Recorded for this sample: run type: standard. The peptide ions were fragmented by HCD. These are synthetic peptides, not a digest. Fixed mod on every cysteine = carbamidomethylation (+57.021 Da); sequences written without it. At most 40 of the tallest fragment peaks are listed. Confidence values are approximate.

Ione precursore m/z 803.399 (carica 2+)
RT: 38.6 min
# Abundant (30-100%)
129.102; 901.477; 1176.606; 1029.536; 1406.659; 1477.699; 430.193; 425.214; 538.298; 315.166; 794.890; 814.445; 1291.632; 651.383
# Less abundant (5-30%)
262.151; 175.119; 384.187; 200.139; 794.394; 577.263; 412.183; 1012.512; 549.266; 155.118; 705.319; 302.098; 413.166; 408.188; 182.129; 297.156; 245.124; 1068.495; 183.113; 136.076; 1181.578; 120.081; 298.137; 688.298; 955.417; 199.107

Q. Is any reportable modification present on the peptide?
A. No, nothing to report.

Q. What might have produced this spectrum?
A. KADDFQSYLLYSR
Assignment confidence: 99%

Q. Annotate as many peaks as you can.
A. 175.119 [y1] | 262.151 [y2] | 425.214 [y3] | 538.298 [y4] | 651.383 [y5] | 814.445 [y6] | 901.477 [y7] | 1029.536 [y8] | 1176.606 [y9] | 1291.632 [y10] | 1406.659 [y11] | 1477.699 [y12] | 200.139 [b2] | 315.166 [b3] | 430.193 [b4] | 577.263 [b5] | 705.319 [b6] | 955.417 [b8] | 1068.495 [b9] | 1181.578 [b10] | 245.124 [y2-NH3] | 408.188 [y3-NH3] | 1012.512 [y8-NH3] | 182.129 [b2-H2O] | 183.113 [b2-NH3] | 297.156 [b3-H2O] | 298.137 [b3-NH3] | 412.183 [b4-H2O] | 413.166 [b4-NH3] | 688.298 [b6-NH3] | 549.266 [a5] | 794.394 [precursor-H2O^2] | 794.890 [precursor-NH3^2] | 302.098 [internal-ADD] | 120.081 [immonium F] | 136.076 [immonium Y]